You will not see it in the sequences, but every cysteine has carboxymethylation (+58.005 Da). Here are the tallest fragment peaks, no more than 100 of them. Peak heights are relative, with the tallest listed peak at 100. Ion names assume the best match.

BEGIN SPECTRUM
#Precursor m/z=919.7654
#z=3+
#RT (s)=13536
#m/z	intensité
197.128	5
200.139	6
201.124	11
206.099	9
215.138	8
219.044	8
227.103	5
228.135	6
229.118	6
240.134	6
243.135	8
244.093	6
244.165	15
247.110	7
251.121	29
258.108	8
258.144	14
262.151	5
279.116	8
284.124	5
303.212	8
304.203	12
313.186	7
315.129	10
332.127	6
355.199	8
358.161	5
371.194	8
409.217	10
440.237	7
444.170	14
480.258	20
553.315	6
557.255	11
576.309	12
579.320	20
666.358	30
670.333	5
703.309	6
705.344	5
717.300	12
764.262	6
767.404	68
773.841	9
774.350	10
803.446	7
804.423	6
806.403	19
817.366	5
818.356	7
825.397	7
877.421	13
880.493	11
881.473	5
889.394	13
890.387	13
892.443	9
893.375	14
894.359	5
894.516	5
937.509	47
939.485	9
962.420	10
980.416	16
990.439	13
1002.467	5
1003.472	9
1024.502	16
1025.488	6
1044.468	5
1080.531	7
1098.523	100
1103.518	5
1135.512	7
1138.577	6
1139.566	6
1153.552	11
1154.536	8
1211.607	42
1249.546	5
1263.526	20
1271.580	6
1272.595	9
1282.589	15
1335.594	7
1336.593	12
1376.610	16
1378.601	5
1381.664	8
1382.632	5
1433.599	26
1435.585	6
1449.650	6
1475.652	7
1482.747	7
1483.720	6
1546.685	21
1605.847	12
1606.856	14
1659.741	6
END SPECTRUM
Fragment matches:
internal IT-H2O 197.128
internal NI-CO 200.139
internal IT 215.138
internal CG 219.044
internal NI 228.135
internal SVA-H2O 240.134
internal EL 243.135
internal DQ 244.093
internal QE 258.108
internal SVA 258.144
y2 262.151
b3 315.129
internal ICG 332.127
internal QEL 371.194
y3 409.217
b4 444.170
y4 480.258
b5 557.255
y5 579.320
y6 666.358
b6 670.333
b12++ 717.300
y7 767.404
b13++ 773.841
b13++ isotope 774.350
b7 817.366
y8 880.493
y9 937.509
b8-H2O 962.420
b9-CH4SO 1003.472
y18++ 1044.468
y10-H2O 1080.531
y10 1098.523
y11 1211.607
b12 1433.599
b13 1546.685
b14 1659.741
Call: ADQELLM(ox)YSHDNIICGITSVAFSR
Confidence: 99%
Elemental formula: C118H185N31O41S2 | Mass error: -1.5 ppm | Cleavages seen: 16 of 23 | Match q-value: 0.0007 | Precursor neutral mass: 2756.274 Da | Residues the ladder does not order: A1-Q3, Y8-N12, S23-R24

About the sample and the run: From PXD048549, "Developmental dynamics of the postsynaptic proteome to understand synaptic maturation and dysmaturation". Organisms in this study: Callithrix jacchus and Mus musculus. Sample details: health: normal; time: adult; extract: postsynaptic density fraction. Digestion: trypsin. Instrument: Q Exactive HF-X (fragmentation by HCD).